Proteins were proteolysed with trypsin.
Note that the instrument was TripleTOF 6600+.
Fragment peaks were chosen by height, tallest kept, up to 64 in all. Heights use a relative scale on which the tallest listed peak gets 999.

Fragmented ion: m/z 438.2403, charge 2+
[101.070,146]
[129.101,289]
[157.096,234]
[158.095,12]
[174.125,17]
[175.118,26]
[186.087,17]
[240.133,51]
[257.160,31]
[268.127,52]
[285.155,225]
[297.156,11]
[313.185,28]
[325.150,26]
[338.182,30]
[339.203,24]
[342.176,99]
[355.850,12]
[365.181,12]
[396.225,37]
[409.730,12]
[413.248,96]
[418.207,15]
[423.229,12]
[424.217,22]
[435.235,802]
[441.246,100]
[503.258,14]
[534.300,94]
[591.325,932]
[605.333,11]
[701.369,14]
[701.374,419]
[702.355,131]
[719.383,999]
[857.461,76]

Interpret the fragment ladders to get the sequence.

A precursor at m/z 438.2403 with charge 2+ means a neutral mass of 874.466 Da.

The y-ion series, read from the C-terminus, with a start of 19.018 (water plus a proton):
y1 175.118: +156.100 = R
y2 338.182: +163.064 = Y
y3 435.235: +97.053 = P
y4 534.300: +99.065 = V
y5 591.325: +57.025 = G
y6 719.383: +128.058 = Q
Beyond the last y ion, up to the whole peptide (MH+): 156.09 = a gap that could be R, or G + V

b ladder (N-terminus first), start = proton (1.007):
b? 157.096: +156.089 = a gap that could be R, or G + V
b? 285.155: +128.059 = Q
b? 342.176: +57.021 = G
b? 441.246: +99.070 = V
b? 701.369: +260.123 = a gap that could be L/I + M(+15.99), or P + Y
Delta (MH+ - H2O - last b): 156.09 = R

From these steps alone: <gap 156.089>QGVPYR.

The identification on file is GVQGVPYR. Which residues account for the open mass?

156.089 = GV (calculated 156.090)
Peptide mass: 874.466 Da (calculated).

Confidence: 99%
Assignments:
m/z 101.070: Q immonium
m/z 129.101: a2
m/z 157.096: b2
m/z 158.095: y1-NH3
m/z 175.118: y1
m/z 186.087: int. QG
m/z 257.160: a3
m/z 268.127: b3-NH3
m/z 285.155: b3
m/z 325.150: b4-NH3
m/z 338.182: y2
m/z 342.176: b4
m/z 409.730: y7²⁺
m/z 413.248: a5
m/z 418.207: y3-NH3
m/z 423.229: b5-H2O
m/z 424.217: b5-NH3
m/z 435.235: y3
m/z 441.246: b5
m/z 534.300: y4
m/z 591.325: y5
m/z 701.369: b7
m/z 702.355: y6-NH3
m/z 719.383: y6